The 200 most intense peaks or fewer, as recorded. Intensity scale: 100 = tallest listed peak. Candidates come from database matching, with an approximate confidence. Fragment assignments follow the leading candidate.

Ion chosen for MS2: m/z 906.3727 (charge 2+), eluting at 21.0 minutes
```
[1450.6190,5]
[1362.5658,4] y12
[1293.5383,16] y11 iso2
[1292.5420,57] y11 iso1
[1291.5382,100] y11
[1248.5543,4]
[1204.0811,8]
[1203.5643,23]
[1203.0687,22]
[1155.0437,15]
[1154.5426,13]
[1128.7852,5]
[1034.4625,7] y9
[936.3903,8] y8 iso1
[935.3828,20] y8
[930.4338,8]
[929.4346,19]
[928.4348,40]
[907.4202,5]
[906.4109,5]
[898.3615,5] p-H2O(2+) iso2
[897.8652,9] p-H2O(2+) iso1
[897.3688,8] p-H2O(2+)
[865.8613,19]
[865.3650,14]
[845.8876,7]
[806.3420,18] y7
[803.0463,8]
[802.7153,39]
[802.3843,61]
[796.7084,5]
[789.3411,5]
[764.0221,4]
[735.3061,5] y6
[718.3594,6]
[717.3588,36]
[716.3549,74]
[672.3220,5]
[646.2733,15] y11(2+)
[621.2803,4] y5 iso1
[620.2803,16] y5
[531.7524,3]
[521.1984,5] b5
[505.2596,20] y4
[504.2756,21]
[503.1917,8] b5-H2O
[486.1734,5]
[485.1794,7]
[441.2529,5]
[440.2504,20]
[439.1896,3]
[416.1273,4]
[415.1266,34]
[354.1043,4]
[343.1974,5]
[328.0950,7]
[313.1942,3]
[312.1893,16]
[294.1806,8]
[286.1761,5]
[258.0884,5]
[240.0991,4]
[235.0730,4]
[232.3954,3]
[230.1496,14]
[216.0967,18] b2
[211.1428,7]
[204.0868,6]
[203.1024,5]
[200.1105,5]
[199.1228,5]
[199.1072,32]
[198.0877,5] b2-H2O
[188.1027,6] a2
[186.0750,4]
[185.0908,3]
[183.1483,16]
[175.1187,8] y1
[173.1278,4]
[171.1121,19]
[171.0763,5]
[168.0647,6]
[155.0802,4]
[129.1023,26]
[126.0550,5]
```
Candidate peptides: {"QSM[+15.9949]SAPC[+57.0215]VEADDAVC[+57.0215]R": "99%"}
Mods: oxidation on M3, carbamidomethylation on C7 and carbamidomethylation on C15; Monoisotopic mass: 1810.7284 Da; Mass error: +1.3 ppm; Share of listed intensity explained: 31%; Cleavages seen: 10 of 15; Protein: Tumor necrosis factor receptor superfamily member 16 (NGFR, P08138); Protein's organism: Homo sapiens; Residues whose order the peaks leave open: Q1-S2, M3-S4, P6-C7, A13-C15

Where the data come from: This one is from Homo sapiens. Conditions of this sample: material: urine; clinical group: healthy; extract: protein fraction (ultrafiltration retentate, digested); fraction: fraction 3-5; method: LC-MS/MS, Q Exactive. The fragmentation method was HCD.